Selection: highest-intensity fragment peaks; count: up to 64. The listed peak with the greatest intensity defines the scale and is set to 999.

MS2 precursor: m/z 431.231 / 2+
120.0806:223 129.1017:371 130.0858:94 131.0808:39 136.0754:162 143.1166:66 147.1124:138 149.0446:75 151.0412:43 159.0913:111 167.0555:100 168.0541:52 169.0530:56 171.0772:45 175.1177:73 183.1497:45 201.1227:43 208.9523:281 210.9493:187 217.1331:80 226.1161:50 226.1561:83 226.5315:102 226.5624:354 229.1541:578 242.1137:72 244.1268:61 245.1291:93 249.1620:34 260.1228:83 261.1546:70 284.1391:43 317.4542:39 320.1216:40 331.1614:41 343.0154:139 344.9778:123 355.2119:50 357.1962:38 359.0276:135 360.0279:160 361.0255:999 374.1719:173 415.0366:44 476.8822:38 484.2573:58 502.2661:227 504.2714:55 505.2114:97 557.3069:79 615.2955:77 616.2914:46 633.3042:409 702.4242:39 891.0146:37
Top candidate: KPFEMPL (80%); none of these (20%)
Peak assignments: immonium F 120.0806; b2 226.1561; y2 229.1541; b3-H2O 355.2119; internal-PFE 374.1719; b4-H2O 484.2573; b4 502.2661; internal-PFEM 505.2114; b5-H2O 615.2955; b5-NH3 616.2914; b5 633.3042

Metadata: The sample was taken from Fervidobacterium pennivorans DSM 9078. Recorded for this sample: strain: DSM 9078; genome: CP003260. Protein cleavage by trypsin. Which instrument? Orbitrap Exploris 480.